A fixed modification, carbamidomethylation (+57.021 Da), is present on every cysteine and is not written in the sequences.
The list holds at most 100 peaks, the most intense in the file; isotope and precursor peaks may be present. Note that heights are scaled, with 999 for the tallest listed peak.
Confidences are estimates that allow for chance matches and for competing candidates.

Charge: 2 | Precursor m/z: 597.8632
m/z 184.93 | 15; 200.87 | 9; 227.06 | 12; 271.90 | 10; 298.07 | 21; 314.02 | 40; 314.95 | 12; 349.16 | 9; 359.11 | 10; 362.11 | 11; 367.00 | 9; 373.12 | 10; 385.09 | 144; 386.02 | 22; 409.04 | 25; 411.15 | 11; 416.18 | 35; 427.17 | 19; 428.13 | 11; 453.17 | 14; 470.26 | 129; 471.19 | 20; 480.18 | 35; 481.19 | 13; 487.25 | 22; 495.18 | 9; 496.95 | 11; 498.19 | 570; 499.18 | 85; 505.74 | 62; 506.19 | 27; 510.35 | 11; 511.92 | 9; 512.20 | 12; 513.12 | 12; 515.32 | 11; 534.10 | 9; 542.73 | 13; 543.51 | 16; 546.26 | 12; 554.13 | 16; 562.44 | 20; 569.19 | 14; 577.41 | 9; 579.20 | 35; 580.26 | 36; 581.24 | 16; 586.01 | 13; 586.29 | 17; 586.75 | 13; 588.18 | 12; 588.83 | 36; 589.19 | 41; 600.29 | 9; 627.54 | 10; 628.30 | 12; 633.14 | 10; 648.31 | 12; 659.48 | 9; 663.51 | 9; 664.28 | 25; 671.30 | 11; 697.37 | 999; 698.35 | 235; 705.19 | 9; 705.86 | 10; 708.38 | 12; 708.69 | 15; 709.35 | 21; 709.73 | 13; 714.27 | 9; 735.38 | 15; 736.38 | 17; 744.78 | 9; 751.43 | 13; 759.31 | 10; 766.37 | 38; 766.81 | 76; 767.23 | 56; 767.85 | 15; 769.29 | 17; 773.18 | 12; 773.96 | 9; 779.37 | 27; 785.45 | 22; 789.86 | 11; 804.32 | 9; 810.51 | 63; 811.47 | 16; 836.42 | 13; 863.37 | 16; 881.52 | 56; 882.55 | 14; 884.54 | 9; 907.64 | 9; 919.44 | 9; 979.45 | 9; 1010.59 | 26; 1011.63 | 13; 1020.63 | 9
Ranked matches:
1. LAEAIPLAGALR - very high
Modified residues: none; Molecular formula: C54H95N15O15; Precursor mass error: -1.1 ppm; Matched intensity: 68%; Cleavages seen: 6 of 11; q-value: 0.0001; Precursor neutral mass: 1193.712 Da
Fragment assignments:
b3: 314.02
b4: 385.09
b4 isotope: 386.02
y4: 416.18
a5: 470.26
b5-18: 480.18
b5-18 isotope: 481.19
y5: 487.25
b5: 498.19
b5 isotope: 499.18
y10^2: 505.74
prec-18^2: 588.83
y7: 697.37
y7 isotope: 698.35
b8: 779.37
y8: 810.51
y8 isotope: 811.47
y9: 881.52
y9 isotope: 882.55
y10: 1010.59
y10 isotope: 1011.63

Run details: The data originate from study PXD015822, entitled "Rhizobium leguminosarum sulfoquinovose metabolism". In terms of species, the sample is from Rhizobium cf. leguminosarum. Sample details: material: whole cell lysate; treatment: sulfoquinovose. Proteins were proteolysed with trypsin. Acquired on LTQ Orbitrap Elite with CID. Fragment tolerance: 0.5 m/z.